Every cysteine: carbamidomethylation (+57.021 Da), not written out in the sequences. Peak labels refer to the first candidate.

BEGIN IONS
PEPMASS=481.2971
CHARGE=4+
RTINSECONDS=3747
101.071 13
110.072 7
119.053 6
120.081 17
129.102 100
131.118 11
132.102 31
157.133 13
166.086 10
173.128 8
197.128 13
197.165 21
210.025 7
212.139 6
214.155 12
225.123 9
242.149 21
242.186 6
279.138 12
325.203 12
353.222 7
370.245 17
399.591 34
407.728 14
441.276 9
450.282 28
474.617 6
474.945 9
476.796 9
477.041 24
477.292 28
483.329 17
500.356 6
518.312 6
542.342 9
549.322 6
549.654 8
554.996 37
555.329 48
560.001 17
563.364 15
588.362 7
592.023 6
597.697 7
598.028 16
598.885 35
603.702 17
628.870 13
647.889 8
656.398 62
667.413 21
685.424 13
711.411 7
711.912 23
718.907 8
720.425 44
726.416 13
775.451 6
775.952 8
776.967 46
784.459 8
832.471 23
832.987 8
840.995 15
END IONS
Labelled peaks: 132.102 [y(1) +L]; 563.364 [y(10)(2+)]; 598.885 [y(11)(2+) +A]; 399.591 [y(11)(3+)]; 656.398 [y(12)(2+) +D]; 720.425 [y(13)(2+) +Q]; 776.967 [y(14)(2+) +L]; 518.312 [y(14)(3+)]; 840.995 [y(15)(2+) +Q]; 242.186 [b(2) +KI]; 370.245 [b(3) +Q]; 483.329 [b(4) +L]; 726.416 [b(6) +QD]; 775.451 [b(14)(2+)]; 560.001 [b(15)(3+) +K]; 597.697 [b(16)(3+) +I]; 647.889 [y(12)-NH3(2+)]; 711.912 [y(13)-NH3(2+)]; 353.222 [b(3)-NH3]; 476.796 [precursor-H2O(4+)]; 477.041 [precursor-NH3(4+)]; 214.155 [internal IQ-CO]; 242.149 [internal IQ]; 101.071 [Q immonium]; 477.292 [precursor-NH3(4+) iso1]; 775.952 [b(14)(2+) iso1]
Candidates, best first:
* KIQLQDAGRIAAQRKIL (0.99)
Modifications: none | Formula: C84H152N28O23 | Monoisotopic mass: 1921.1585 Da | Intensity explained: 48% | Bonds covered: 9 of 16 | Organism: Homo sapiens

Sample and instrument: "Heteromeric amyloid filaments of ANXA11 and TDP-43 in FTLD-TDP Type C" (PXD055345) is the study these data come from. The material is from Homo sapiens. Experimental condition: material: prefrontal cortex, sarkosyl-insoluble filament extract; clinical group: FTLD-TDP type C; extract: sarkosyl-insoluble, chymotrypsin digest; fraction: 3. Digestion protease: chymotrypsin. The fragmentation method was HCD, and the measurements were made on Q Exactive Plus.